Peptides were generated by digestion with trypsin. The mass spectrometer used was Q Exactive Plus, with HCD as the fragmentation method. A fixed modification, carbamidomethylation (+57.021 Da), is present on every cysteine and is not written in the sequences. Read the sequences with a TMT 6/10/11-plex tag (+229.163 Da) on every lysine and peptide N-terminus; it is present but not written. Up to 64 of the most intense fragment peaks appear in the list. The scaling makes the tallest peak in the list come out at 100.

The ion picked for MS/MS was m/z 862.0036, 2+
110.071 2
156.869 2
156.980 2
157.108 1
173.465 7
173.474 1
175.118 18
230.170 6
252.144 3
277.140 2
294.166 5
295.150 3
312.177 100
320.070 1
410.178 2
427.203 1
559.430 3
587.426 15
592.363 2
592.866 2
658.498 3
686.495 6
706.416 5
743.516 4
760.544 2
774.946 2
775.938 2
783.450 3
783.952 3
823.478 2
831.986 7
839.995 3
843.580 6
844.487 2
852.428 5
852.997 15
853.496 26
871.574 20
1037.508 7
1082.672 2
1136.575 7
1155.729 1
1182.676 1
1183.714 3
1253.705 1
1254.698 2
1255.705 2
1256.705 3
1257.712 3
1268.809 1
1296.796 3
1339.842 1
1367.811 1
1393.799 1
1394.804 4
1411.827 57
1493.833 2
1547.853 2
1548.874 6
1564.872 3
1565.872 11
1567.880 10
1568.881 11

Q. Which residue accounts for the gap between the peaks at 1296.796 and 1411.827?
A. The distance between the peaks is 115.031, which fits the residue mass of aspartate (D), 115.027.

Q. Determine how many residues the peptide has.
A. A total of 11 residues.

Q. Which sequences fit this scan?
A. KVGQPNTIDHR [confident]

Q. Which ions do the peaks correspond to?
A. 110.071 imm. H | 157.108 y1-H2O | 175.118 y1 | 230.170 whole tag | 294.166 y2-H2O | 295.150 y2-NH3 | 312.177 y2 | 410.178 y3-NH3 | 427.203 y3 | 559.430 a1 | 587.426 b1 | 592.363 b7(2+) | 592.866 b7(2+)+i | 658.498 a2 | 686.495 b2 | 706.416 b9(2+) | 743.516 b3 | 774.946 b10(2+) | 843.580 a4 | 852.428 y7 | 852.997 parent-H2O(2+) | 853.496 parent-H2O(2+)+i | 871.574 b4 | 1037.508 y9 | 1082.672 b6 | 1136.575 y10 | 1155.729 a7 | 1183.714 b7 | 1268.809 a8 | 1296.796 b8 | 1394.804 b9-NH3 | 1411.827 b9 | 1548.874 b10

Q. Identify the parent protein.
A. Inorganic pyrophosphatase (CTHT_0054290, G0SBP3, Chaetomium thermophilum), residues 105 to 115.

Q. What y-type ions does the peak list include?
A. y1, y2, y3, y7, y9 and y10.